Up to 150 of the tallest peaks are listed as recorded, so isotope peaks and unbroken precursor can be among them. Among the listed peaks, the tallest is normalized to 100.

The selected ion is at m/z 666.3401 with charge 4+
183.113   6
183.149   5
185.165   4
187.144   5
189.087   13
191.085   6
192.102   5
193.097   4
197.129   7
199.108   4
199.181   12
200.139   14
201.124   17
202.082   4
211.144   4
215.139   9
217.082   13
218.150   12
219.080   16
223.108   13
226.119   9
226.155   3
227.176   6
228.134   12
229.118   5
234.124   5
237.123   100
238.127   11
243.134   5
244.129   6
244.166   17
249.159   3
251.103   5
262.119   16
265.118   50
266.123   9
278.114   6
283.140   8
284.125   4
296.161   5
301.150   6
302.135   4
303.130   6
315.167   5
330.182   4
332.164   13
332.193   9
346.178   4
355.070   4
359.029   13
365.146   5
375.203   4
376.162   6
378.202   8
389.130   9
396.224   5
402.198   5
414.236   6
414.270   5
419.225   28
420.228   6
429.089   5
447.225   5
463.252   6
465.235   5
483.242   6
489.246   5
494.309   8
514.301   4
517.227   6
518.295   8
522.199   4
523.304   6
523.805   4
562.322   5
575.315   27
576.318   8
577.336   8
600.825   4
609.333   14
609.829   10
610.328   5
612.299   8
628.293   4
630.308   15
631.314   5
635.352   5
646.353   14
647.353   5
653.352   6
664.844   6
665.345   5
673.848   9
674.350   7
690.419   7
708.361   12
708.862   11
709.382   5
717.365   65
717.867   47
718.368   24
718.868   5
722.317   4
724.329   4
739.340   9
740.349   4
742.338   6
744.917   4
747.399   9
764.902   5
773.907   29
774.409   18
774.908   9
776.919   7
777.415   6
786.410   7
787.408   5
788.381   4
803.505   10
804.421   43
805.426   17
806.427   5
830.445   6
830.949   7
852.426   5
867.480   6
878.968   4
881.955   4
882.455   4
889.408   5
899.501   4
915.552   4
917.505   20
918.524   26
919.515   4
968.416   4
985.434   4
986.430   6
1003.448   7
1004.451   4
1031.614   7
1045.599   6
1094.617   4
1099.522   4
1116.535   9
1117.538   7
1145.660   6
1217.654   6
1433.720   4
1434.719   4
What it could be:
1) TYISYNFNLISEGDKLGTAGVSNAK (prob. 0.99)
Formula: C118H184N30O40
Precursor mass error: +1.0 ppm
Source protein: Major outer membrane protein OmpU (ompU, B6END2)
Location: 291-315
Organism: Aliivibrio salmonicida
Order not shown by the fragments: T1-Y2, G13-D14, A24-K25
Peak annotations:
int SE-CO 189.087
int LI-CO 199.181
y(2)-H2O 200.139
y(2)-NH3 201.124
int SN 202.082
int SE 217.082
y(2) 218.150
int SY-CO 223.108
int LI 227.176
int NL 228.134
int NF-CO 234.124
a(2) 237.123
a(2) M+1 238.127
int DK 244.129
int SY 251.103
int NF 262.119
b(2) 265.118
b(2) M+1 266.123
int YN 278.114
int GDK 301.150
y(3)-NH3 315.167
y(3) 332.193
int SYN 365.146
int FNL 375.203
int NFN 376.162
b(3) 378.202
int SEGD 389.130
y(4)-NH3 402.198
int GDKL 414.236
y(4) 419.225
y(4) M+1 420.228
b(4)-H2O 447.225
b(4) 465.235
int NFNL 489.246
y(11)-H2O++ 514.301
y(5) 518.295
y(11)++ 523.304
y(11)++ M+1 523.805
y(6) 575.315
y(6) M+1 576.318
y(13)++ 609.333
y(13)++ M+1 609.829
y(13)++ M+2 610.328
b(5) 628.293
y(7) 646.353
y(7) M+1 647.353
y(14)++ 673.848
y(14)++ M+1 674.350
y(15)-H2O++ 708.361
y(15)-H2O++ M+1 708.862
y(15)++ 717.365
y(15)++ M+1 717.867
y(15)++ M+2 718.368
y(15)++ M+3 718.868
b(6)-H2O 724.329
b(6) 742.338
y(8) 747.399
y(16)-H2O++ 764.902
y(16)++ 773.907
y(16)++ M+1 774.409
y(16)++ M+2 774.908
y(9)-H2O 786.410
y(9)-H2O M+1 787.408
y(9) 804.421
y(9) M+1 805.426
y(9) M+2 806.427
y(17)++ 830.445
y(17)++ M+1 830.949
b(7) 889.408
y(10)-H2O 899.501
y(10) 917.505
b(8)-H2O 985.434
b(8)-NH3 986.430
b(8) 1003.448
b(8) M+1 1004.451
y(11) 1045.599
b(9) 1116.535
b(9) M+1 1117.538
y(13) 1217.654
y(15) 1433.720
y(15) M+1 1434.719
Further peaks fit a co-eluting peptide: SMIIPTM[+15.9949]INLTIAVHNGR (3+, m/z 666.36): b(2) 219.080, b(3) 332.164, y(4) 483.242, y(6) 653.352, y(8) 867.480

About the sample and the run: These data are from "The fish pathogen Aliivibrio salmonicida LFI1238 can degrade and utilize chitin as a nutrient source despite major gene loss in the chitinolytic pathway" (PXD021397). Source species: Aliivibrio salmonicida LFI1238. Sample details: strain: LFI1238; medium: minimal medium with 1% beta-chitin as sole carbon source; time: mid-exponential phase. The proteins had been digested by trypsin. The spectra come from Q Exactive, and fragmentation was by HCD.